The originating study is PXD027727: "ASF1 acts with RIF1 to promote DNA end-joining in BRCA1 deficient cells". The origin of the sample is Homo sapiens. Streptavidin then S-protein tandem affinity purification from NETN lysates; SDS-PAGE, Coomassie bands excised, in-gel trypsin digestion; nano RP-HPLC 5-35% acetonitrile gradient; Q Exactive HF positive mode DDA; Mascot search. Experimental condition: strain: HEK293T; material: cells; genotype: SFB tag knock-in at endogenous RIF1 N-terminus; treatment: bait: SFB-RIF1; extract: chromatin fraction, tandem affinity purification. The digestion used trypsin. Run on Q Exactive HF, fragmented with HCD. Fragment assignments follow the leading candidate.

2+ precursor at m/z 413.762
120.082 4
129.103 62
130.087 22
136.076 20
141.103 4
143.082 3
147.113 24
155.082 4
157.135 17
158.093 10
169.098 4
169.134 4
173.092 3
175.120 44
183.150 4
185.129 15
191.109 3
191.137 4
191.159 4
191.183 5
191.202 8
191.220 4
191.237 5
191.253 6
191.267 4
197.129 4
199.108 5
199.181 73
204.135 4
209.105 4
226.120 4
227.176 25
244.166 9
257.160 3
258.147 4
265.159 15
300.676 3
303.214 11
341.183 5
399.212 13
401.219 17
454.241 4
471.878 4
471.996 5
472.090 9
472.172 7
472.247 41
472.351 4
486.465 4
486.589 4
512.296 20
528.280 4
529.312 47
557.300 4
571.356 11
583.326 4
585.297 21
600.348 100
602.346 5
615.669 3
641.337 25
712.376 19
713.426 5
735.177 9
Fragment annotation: y1-H2O 129.10 | y1-NH3 130.09 | y1 147.11 | a2 199.18 | b2 227.18 | y4^2+ 265.16 | y5^2+ 300.68 | y2 303.21 | int. APER 454.24 | y4 529.31 | y5-NH3 583.33 | y5 600.35 | y6 713.43
Leading candidate: LIAPERK
Est. probability: 95%
Molecular formula: C37H67N11O10
Share of listed intensity explained: 47%
Bond coverage: 5 of 6
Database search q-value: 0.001
From protein: HEAT repeat-containing protein 1 (HEATR1, Q9H583)
Residues: 1699-1705
Neutral mass: 825.509 Da
Order taken from the database: P4-E5